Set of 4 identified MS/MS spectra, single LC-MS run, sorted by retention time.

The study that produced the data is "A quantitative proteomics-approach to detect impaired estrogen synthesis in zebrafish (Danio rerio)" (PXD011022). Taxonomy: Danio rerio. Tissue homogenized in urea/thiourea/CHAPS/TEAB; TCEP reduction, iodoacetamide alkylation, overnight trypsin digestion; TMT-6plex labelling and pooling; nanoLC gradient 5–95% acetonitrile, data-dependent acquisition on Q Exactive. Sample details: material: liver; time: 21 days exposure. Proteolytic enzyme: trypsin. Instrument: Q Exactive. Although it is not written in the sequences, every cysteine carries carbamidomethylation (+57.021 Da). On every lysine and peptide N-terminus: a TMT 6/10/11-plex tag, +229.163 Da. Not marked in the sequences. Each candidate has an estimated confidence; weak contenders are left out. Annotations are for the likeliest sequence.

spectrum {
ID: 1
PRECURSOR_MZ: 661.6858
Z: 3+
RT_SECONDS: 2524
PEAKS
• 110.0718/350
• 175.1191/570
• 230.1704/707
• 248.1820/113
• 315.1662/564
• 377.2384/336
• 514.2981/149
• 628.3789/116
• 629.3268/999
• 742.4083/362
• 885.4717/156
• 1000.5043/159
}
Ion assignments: imm(H) 110.0718 | y1 175.1191 | cleaved tag 230.1704 | b3²⁺ 315.1662 | b1 377.2384 | b2 514.2981 | y6 628.3789 | b3 629.3268 | b4 742.4083 | y8 885.4717 | y9 1000.5043
Assignment: FHDLIQDEQTPAALR 0.99
Calculated mass: 1982.0424 Da | Bond coverage: 8 of 14 | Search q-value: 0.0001 | Species: Danio rerio | Measured neutral mass: 1982.036 Da | Order not shown by the fragments: I5-Q6, E8-Q9, T10-L14

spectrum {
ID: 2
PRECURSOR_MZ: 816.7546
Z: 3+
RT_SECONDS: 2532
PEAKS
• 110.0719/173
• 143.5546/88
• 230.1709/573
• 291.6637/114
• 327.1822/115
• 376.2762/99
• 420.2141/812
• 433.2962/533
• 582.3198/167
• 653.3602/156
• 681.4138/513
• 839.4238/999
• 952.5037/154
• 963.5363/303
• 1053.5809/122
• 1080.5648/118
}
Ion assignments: imm(H) 110.0719 | cleaved tag 230.1709 | b4²⁺ 291.6637 | b5²⁺ 327.1822 | y1 376.2762 | b7²⁺ 420.2141 | y2 433.2962 | b4 582.3198 | b5 653.3602 | y4 681.4138 | b7 839.4238 | b8 952.5037 | y8 1053.5809 | b9 1080.5648
Assignment: HSGAAADIQLSDGDSITFGK 0.90
Calculated mass: 2447.2698 Da | Bond coverage: 9 of 19 | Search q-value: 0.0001 | Species: Danio rerio | Measured neutral mass: 2447.242 Da | Order not shown by the fragments: H1-A4, A6-D7, L10-D12, G13-I16, T17-F18

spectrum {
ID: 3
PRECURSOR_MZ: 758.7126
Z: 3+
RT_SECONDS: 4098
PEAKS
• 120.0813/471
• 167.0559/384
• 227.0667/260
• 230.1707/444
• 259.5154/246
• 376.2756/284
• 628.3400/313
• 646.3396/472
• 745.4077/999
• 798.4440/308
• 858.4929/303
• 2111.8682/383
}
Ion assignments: cleaved tag 230.1707 | y5 628.3400 | b3 646.3396 | b4 745.4077 | y7 798.4440 | b5 858.4929
Assignment: WTEVIQDCSQAVELNPR 0.90
Calculated mass: 2273.1313 Da | Bond coverage: 5 of 16 | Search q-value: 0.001 | Species: Danio rerio | Measured neutral mass: 2273.116 Da | Order not shown by the fragments: W1-E3, Q6-Q10, A11-V12, E13-R17

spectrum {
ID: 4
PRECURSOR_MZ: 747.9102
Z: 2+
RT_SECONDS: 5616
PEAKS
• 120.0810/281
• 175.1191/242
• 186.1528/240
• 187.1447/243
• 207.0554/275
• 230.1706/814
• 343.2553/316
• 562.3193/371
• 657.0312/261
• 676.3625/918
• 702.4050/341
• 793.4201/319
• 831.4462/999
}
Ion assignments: imm(F) 120.0810 | y1 175.1191 | cleaved tag 230.1706 | b1 343.2553 | b4 702.4050 | y6 793.4201 | b5 831.4462
Assignment: IMLDEFITQR 0.90
Calculated mass: 1493.8115 Da | Bond coverage: 4 of 9 | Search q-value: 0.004 | Species: Danio rerio | Measured neutral mass: 1493.806 Da | Order not shown by the fragments: M2-D4, F6-Q9